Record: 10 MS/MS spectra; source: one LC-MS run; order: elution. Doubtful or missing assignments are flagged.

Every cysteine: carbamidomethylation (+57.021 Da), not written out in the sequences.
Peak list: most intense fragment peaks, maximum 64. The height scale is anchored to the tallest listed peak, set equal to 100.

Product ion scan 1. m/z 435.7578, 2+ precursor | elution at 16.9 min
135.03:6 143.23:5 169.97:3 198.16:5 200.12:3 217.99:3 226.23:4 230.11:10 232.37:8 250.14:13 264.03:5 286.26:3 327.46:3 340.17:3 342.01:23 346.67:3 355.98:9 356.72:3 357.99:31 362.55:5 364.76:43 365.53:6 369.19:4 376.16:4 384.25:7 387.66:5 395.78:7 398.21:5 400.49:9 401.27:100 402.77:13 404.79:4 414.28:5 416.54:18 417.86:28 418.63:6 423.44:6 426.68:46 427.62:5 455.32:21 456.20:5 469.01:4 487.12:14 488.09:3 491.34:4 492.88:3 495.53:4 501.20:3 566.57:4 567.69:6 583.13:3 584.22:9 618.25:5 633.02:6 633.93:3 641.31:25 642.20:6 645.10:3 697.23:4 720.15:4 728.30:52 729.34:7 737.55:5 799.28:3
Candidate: AASGEAK(+6)PK(+6)
Confidence: 0.99
Lower-ranked matches: none
Calculated monoisotopic mass: 869.5009 Da; Intensity explained: 42%; Precursor neutral mass: 869.501 Da; Order not fixed by the main ion series: P8-K9
Peak annotations:
y7: 728.30
precursor-H2O++: 426.68
y7++: 364.76
y6: 641.31
y4: 455.32
b6: 487.12
y2: 250.14
b3: 230.11
y5: 584.22
y8++: 400.49
y7 M+1: 729.34
y3: 384.25
y1-H2O: 135.03
y6 M+1: 642.20
y4 M+1: 456.20
b5-H2O: 398.21
b6 M+1: 488.09

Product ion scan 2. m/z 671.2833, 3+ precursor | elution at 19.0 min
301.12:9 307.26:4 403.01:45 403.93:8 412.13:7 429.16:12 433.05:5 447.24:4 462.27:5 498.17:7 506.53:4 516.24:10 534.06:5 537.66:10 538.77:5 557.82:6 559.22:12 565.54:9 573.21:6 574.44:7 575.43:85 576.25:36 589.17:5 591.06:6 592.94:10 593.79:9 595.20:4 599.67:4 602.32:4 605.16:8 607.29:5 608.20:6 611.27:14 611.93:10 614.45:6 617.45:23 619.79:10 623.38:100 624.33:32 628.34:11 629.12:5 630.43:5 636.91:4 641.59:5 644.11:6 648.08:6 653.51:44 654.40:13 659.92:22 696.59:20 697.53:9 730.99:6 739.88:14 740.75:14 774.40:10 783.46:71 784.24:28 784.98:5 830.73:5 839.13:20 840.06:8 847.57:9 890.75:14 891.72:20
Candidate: SGSSQSSGLEEHGSSSHQSH
Confidence: 0.90
Lower-ranked matches: none
Calculated monoisotopic mass: 2010.8264 Da; Intensity explained: 33%; Protein: Filaggrin-2 (Flg2, Q2VIS4); Protein positions: 512-531; Precursor neutral mass: 2010.828 Da; Termini: one end was not made by the enzyme; Order not fixed by the main ion series: S1-G2, G8-L9, E10-S15, S16-S19
Peak annotations:
y18+++: 623.38
y15++: 783.46
y13++: 696.59
y17++: 890.75
y11++: 611.27
y14++: 739.88
b5-H2O: 429.16
b19+++: 619.79
b9-NH3 or y15-H2O++: 774.40
b6-H2O or b11-H2O++: 516.24
y16+++: 565.54
b4-H2O: 301.12
y16++: 847.57
y5: 595.20
b5: 447.24

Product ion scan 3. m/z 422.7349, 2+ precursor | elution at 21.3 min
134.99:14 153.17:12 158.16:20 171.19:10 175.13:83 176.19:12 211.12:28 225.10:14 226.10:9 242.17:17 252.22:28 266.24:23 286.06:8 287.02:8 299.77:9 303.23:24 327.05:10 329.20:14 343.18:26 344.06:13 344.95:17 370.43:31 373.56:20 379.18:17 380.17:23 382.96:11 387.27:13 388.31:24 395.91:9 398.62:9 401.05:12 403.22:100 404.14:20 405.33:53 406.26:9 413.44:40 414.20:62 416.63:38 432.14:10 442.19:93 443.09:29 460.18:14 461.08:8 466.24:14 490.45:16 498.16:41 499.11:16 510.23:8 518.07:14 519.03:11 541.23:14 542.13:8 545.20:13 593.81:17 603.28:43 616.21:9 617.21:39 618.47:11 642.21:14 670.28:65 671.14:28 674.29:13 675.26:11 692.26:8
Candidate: ARVDVER
Confidence: 0.90
Lower-ranked matches: none
Calculated monoisotopic mass: 843.4563 Da; Intensity explained: 38%; Precursor neutral mass: 843.455 Da; Order not fixed by the main ion series: A1-R2, V3-D4
Peak annotations:
y3: 403.22
b4: 442.19
y1: 175.13
b6: 670.28
precursor-H2O++: 413.44
y5: 617.21
b4 M+1: 443.09
b2-NH3: 211.12
b6 M+1: 671.14
y3 M+1: 404.14
b5: 541.23
y2-H2O: 286.06

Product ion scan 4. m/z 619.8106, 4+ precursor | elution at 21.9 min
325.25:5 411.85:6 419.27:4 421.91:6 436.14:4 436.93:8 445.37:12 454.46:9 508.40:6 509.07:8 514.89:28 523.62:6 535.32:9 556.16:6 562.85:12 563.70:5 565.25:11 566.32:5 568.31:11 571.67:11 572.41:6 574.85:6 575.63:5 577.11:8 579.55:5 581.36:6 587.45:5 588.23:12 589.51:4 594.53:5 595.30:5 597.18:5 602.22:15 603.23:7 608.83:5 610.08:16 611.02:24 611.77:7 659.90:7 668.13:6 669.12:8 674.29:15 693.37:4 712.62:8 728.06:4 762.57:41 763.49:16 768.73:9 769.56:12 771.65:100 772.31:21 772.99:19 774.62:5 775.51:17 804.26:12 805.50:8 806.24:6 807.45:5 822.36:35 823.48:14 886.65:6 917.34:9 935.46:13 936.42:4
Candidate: GPP(ox)GPAGTNGIP(ox)GTRGPSGEP(ox)GKNGAK
Confidence: 0.30
Lower-ranked matches: none
Precursor neutral mass: 2475.213 Da
Peak annotations:
y16++: 771.65
y16-H2O++: 762.57
b10: 822.36
y16+++: 514.89
b10 M+1: 823.48
b11: 935.46
b4: 325.25
b11 M+1: 936.42

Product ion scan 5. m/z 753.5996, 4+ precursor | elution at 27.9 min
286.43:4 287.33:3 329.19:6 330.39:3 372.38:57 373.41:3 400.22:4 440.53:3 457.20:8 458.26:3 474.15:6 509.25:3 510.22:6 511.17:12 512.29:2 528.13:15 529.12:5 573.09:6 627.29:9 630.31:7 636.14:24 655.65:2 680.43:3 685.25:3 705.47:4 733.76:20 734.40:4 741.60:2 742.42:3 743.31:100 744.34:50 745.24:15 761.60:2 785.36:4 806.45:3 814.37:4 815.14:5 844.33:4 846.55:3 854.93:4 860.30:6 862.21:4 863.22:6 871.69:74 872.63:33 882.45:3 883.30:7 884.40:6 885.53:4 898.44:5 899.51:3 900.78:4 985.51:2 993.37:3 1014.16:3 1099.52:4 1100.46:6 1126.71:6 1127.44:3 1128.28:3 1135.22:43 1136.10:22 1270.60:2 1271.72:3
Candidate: no peptide assigned
Precursor neutral mass: 3010.369 Da

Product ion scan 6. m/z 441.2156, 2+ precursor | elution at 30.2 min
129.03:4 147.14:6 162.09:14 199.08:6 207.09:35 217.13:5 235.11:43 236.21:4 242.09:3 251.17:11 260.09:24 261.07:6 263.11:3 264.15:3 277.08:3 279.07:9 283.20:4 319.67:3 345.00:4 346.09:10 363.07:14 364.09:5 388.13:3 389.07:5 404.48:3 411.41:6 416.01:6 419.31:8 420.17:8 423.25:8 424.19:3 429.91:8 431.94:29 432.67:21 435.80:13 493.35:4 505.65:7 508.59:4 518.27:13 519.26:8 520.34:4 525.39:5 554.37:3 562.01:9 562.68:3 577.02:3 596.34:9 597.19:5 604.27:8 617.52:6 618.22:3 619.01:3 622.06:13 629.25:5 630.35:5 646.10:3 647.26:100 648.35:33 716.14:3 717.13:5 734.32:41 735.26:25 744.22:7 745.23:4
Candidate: FSQ(deam)EEIK
Confidence: 0.90
Lower-ranked matches: FSEEELK, 0.05
The fragments do not clearly separate these candidates.
Calculated monoisotopic mass: 880.4178 Da; Intensity explained: 53%; Precursor neutral mass: 880.417 Da; Order not fixed by the main ion series: none
Peak annotations, taking the likeliest candidate:
y5: 647.26
b2: 235.11
y6: 734.32
a2: 207.09
y5 M+1: 648.35
precursor-H2O++: 431.94
y2: 260.09
y4: 518.27
b5: 622.06
b3-H2O: 346.09
y1: 147.14
b2-H2O: 217.13
y5-H2O: 629.25
y1-H2O: 129.03
y2-H2O: 242.09

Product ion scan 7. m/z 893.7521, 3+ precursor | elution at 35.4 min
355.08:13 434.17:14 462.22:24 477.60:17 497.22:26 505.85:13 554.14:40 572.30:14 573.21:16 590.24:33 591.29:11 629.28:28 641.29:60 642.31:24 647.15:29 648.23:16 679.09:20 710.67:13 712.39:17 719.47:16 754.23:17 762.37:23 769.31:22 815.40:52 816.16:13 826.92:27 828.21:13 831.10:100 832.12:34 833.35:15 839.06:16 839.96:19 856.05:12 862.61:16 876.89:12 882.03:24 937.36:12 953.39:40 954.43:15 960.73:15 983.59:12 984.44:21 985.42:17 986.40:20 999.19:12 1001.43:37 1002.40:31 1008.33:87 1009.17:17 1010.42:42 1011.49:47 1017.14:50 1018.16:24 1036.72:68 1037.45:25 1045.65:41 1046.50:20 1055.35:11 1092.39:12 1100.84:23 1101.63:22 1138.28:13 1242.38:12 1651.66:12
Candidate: unknown
Precursor neutral mass: 2678.234 Da

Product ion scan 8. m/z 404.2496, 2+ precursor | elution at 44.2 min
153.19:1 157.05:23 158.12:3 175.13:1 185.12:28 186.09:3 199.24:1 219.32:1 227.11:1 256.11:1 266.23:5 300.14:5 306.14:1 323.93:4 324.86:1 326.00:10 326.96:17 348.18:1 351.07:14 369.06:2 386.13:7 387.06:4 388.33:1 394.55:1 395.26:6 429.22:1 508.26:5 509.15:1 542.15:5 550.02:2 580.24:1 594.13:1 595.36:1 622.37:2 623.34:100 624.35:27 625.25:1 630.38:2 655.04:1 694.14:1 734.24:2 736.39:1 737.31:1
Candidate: ALDLELK(+6)
Confidence: 0.98
Lower-ranked matches: none
Calculated monoisotopic mass: 806.4845 Da; Intensity explained: 67%; Precursor neutral mass: 806.485 Da; Order not fixed by the main ion series: A1-L2, L4-E5, L6-K7
Peak annotations:
y5: 623.34
b2: 185.12
y5 M+1: 624.35
a2: 157.05
y4: 508.26
b3: 300.14
b5: 542.15
y2: 266.23
y4 M+1: 509.15

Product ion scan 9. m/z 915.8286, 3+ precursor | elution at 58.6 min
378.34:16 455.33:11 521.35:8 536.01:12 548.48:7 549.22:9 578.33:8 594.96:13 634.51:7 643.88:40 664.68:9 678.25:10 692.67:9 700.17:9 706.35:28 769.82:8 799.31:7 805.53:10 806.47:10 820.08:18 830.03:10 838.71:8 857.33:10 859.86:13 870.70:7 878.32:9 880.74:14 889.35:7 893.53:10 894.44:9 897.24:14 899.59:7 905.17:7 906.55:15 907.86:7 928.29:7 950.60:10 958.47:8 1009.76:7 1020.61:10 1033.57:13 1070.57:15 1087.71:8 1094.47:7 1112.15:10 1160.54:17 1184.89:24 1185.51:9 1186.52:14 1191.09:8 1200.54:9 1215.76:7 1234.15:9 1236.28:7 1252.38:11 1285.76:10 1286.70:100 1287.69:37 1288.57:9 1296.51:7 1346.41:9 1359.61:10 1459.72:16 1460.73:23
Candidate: GAK(+6)GEVSAPDLEVSLPGVEVDIQAPGAK(+6)
Confidence: 0.90
Lower-ranked matches: none
Calculated monoisotopic mass: 2744.4635 Da; Intensity explained: 39%; Protein: AHNAK nucleoprotein 2 (Ahnak2, A0A7N9VR94); Precursor neutral mass: 2744.464 Da; Order not fixed by the main ion series: G1-V6, S7-A8, P9-E12, V13-L15, P16-V18, E19-V20, D21-A24, P25-K28
Peak annotations:
y13: 1286.70
y13++: 643.88
y13 M+1: 1287.69
b8: 706.35
b24++: 1184.89
b12: 1160.54
b15: 1459.72
y4: 378.34
y10: 1033.57
y8: 805.53
y20++: 1020.61
b16-H2O++: 769.82
b6: 548.48

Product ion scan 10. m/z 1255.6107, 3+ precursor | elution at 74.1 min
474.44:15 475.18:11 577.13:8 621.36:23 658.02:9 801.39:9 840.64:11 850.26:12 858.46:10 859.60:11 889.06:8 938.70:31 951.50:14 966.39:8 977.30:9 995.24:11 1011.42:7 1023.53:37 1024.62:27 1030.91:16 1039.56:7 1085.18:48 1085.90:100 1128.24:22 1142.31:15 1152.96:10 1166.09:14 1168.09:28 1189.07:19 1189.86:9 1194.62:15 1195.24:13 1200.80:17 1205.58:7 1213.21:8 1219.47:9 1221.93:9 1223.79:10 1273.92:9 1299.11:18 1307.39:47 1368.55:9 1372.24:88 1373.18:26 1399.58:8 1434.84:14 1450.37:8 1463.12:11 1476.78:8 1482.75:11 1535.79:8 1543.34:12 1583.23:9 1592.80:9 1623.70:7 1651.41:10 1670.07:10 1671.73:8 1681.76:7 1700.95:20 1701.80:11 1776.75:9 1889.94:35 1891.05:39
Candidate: DTFKGMNALHVLEM(ox)SANPLENNGIEPGAFEGVTVF
Confidence: 0.20
Lower-ranked matches: DTFKGM(ox)NALHVLEMSANPLENNGIEPGAFEGVTVF, 0.10
The peaks do not settle the modification site.
Precursor neutral mass: 3763.810 Da
Peak annotations, taking the likeliest candidate:
b24++: 1307.39
y18 M+1: 1891.05
y10: 1023.53
y18: 1889.94
b17++: 938.70
y10 M+1: 1024.62
b34+++: 1200.80
y29++: 1543.34
b4-NH3: 475.18
b22++: 1221.93
b22-H2O++: 1213.21
b27+++: 966.39

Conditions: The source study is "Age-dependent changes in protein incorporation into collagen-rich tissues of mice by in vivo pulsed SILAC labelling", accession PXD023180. In terms of species, the sample is from Mus musculus. Sample conditions: treatment: pulsed SILAC heavy lysine diet. Enzymatic digestion was performed using trypsin. The method of fragmentation was CID. Fragment masses are of low resolution, good to about 0.5 m/z.